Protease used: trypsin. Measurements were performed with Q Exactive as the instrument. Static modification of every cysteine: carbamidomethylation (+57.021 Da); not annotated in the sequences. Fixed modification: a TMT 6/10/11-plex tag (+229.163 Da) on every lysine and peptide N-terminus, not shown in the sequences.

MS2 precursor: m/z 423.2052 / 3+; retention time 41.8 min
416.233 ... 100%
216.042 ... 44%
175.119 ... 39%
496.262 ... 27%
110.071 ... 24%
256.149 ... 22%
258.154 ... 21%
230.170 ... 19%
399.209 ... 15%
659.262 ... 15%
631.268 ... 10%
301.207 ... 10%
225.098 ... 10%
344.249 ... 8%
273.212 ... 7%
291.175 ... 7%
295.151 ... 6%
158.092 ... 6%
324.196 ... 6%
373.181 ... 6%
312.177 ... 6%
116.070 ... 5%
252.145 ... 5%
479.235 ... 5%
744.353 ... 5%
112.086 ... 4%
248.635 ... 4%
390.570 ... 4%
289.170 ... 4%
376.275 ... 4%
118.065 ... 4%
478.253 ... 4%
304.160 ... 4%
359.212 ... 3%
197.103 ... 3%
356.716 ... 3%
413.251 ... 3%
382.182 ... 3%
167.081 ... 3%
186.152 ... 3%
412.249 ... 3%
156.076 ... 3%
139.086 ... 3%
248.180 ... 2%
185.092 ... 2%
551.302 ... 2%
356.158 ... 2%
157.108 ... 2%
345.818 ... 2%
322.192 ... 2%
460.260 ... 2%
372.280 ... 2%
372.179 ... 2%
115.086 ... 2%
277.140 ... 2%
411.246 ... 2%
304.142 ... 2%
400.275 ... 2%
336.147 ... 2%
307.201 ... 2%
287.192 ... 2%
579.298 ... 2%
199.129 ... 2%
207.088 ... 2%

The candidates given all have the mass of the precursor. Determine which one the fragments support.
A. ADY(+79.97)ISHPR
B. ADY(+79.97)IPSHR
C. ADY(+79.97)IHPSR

Answer: B, ADY(+79.97)IPSHR. A count of matched b and y ions gives 6 for A, 8 for B and 6 for C.

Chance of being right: 0.99
Assignments: 416.233: b2, 216.042: imm(Y(ph)), 175.119: y1, 496.262: y4, 110.071: imm(H), 230.170: cleaved tag, 399.209: y3, 659.262: b3, 631.268: a3, 301.207: b1, 225.098: int(SH), 273.212: a1, 295.151: y2-17, 158.092: y1-17, 312.177: y2, 479.235: y4-17, 112.086: imm(R-17), 248.635: y4(2+), 478.253: y4-18, 197.103: int(SH-28), 382.182: y3-17, 167.081: int(PS-18), 185.092: int(PS), 157.108: y1-18, 207.088: int(SH-18)